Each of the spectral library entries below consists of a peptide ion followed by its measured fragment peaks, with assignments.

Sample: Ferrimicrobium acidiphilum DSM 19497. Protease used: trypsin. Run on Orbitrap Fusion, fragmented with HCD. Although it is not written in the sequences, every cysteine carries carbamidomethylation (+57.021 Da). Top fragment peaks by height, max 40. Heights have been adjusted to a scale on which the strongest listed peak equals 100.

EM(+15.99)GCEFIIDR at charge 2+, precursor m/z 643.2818
(167.081, 6),
(175.118, 15) [y1],
(185.092, 3),
(195.076, 10),
(196.060, 11),
(199.072, 4),
(213.087, 7) [b2-64],
(218.059, 4) [int. GC],
(238.786, 3),
(259.075, 18) [b2-18],
(277.085, 9) [b2],
(290.146, 29) [y2],
(316.096, 10) [b3-18],
(333.122, 17),
(347.103, 8) [int. GCE],
(385.118, 9),
(403.230, 52) [y3],
(448.131, 6),
(476.128, 12) [b4-18],
(476.734, 4) [y7^2+],
(494.160, 3),
(514.161, 10),
(516.315, 40) [y4],
(550.275, 3),
(578.766, 3) [y9^2+],
(593.275, 3),
(602.276, 6),
(605.170, 25) [b5-18],
(634.280, 3) [prec-18^2+],
(663.384, 43) [y5],
(688.253, 3),
(734.227, 4),
(752.239, 19) [b6-18],
(774.416, 10) [y6-18],
(792.427, 48) [y6],
(836.452, 7),
(883.328, 3) [b7],
(952.449, 13) [y7],
(991.477, 5) [y8-18],
(1009.479, 100) [y8]
Probability correct: 99%

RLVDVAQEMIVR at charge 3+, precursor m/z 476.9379
(133.085, 5),
(175.118, 12) [y1],
(177.113, 3),
(200.102, 6) [int. AQ],
(233.165, 3),
(241.081, 3),
(257.161, 3) [y2-17],
(258.107, 3) [int. QE],
(274.187, 17) [y2],
(292.181, 2) [b5^2+],
(327.699, 7) [b6^2+],
(369.262, 3) [b3],
(379.204, 14) [y6-18^2+],
(387.271, 24) [y3],
(406.701, 3),
(415.212, 2) [y7-17^2+],
(459.280, 6),
(484.287, 72) [b4],
(515.327, 2),
(518.311, 46) [y4],
(564.281, 2),
(583.355, 100) [b5],
(626.397, 10) [a6],
(629.340, 8) [y5-18],
(647.354, 66) [y5],
(654.392, 54) [b6],
(671.415, 3),
(693.324, 6),
(740.377, 4),
(754.469, 3),
(757.404, 4) [y6-18],
(758.386, 29) [y6-17],
(775.412, 41) [y6],
(782.451, 18) [b7],
(811.408, 2),
(829.422, 5) [y7-17],
(846.449, 8) [y7],
(911.490, 13) [b8],
(1042.544, 3),
(1043.524, 3) [y9-17]
Probability correct: 99%

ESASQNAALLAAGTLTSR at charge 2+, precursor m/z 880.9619
(161.521, 4),
(173.396, 52),
(175.118, 5) [y1],
(176.777, 5),
(199.072, 7) [b2-18],
(253.280, 5),
(290.833, 5),
(363.202, 14) [y3],
(467.185, 11),
(485.200, 11) [b5-18],
(634.353, 43) [y6],
(653.254, 11),
(670.283, 27) [b7-18],
(671.275, 17),
(705.393, 52) [y7],
(724.291, 9),
(741.318, 14) [b8-18],
(776.429, 95) [y8],
(776.575, 7),
(840.890, 7),
(889.513, 100) [y9],
(1002.596, 83) [y10],
(1073.635, 96) [y11],
(1085.595, 8),
(1102.481, 7),
(1115.524, 7),
(1144.668, 53) [y12],
(1258.715, 50) [y13],
(1386.783, 10) [y14],
(1387.760, 13),
(1412.703, 6),
(1459.785, 8),
(1474.799, 9)
Probability correct: 99%